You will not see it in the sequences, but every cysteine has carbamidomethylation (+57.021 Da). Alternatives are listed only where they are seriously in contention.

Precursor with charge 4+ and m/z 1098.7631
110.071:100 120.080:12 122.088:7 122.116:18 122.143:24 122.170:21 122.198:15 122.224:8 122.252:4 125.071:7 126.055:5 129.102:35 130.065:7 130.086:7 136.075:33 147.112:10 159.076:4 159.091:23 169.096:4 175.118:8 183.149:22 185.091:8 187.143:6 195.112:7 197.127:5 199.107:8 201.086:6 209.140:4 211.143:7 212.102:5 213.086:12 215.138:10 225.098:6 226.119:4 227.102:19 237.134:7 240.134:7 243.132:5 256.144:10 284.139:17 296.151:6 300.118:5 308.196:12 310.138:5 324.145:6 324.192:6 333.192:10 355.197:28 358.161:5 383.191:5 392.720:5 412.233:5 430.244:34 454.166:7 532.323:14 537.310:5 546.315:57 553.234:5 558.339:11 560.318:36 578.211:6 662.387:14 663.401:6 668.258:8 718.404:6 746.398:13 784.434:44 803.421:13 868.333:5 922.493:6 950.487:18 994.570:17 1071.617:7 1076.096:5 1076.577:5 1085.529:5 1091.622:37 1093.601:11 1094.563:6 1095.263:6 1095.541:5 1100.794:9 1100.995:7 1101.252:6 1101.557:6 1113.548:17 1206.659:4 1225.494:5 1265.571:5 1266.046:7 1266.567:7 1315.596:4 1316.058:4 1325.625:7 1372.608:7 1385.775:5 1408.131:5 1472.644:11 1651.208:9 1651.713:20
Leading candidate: (-17.03)-QVLVHWGFYPDSYDTWVHSNDVDAEIEDPPIPEKPWK
Assignment confidence: 99%
Elemental formula: C206H283N47O61
Error: -5.8 ppm
Share of listed intensity explained: 75%
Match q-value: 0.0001
Order not fixed by the main ion series: Q1-L3, V4-H5, P10-D11, S12-D23, I26-E27, P30-I31, P32-E33
Peaks accounted for: 110.071 [immonium H]; 120.080 [immonium F]; 129.102 [y1-H2O+]; 130.086 [y1-NH3+]; 136.075 [immonium Y]; 147.112 [y1+]; 159.091 [immonium W]; 183.149 [int. PI-CO]; 185.091 [int. PD-CO]; 195.112 [int. PP]; 199.107 [int. PE-CO]; 201.086 [int. AE]; 209.140 [int. VH-CO]; 211.143 [int. PI]; 213.086 [int. PD]; 215.138 [int. EI-CO]; 225.098 [int. HS]; 227.102 [int. PE]; 237.134 [int. VH]; 243.132 [int. EI]; 256.144 [int. PW-CO]; 284.139 [int. PW]; 296.151 [int. HW-CO]; 300.118 [int. PDS]; 308.196 [int. PPI]; 310.138 [int. DPP]; 324.145 [int. HW]; 324.192 [b3+]; 333.192 [y2+]; 355.197 [int. PEK]; 358.161 [int. IED]; 392.720 [y6++]; 412.233 [y3-H2O+]; 430.244 [y3+]; 454.166 [int. HSND]; 532.323 [a5+]; 537.310 [y9-H2O++]; 546.315 [y9++]; 558.339 [y4+]; 560.318 [b5+]; 578.211 [int. PDSYD]; 662.387 [int. PPIPEK]; 718.404 [a6+]; 746.398 [b6+]; 784.434 [y6+]; 803.421 [b7+]; 922.493 [a8+]; 950.487 [b8+]; 994.570 [y8+]; 1091.622 [y9+]; 1095.541 [b9-H2O+]; 1113.548 [b9+]; 1206.659 [y10+]; 1325.625 [b11+]; 1372.608 [b23++]; 1408.131 [b24++]; 1472.644 [b25++]; 1651.208 [b28++]; 1651.713 [b28++ M+1]

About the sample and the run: Sample: Homo sapiens. Structural study of the recombinant 13-subunit human PBAF chromatin remodeling complex bound to an in vitro acetylated nucleosome in the ADP-BeF3 state. Cross-linking mass spectrometry of the PBAF-nucleosome complex supported cryo-EM model building; the three runs are repeat injections of one cross-linked sample. Experimental condition: strain: Expi293F; material: purified recombinant PBAF complex bound to acetylated nucleosome; treatment: DSS cross-linking with ADP-BeF3. Digestion: trypsin. Precursors were fragmented using HCD; instrument: Q Exactive.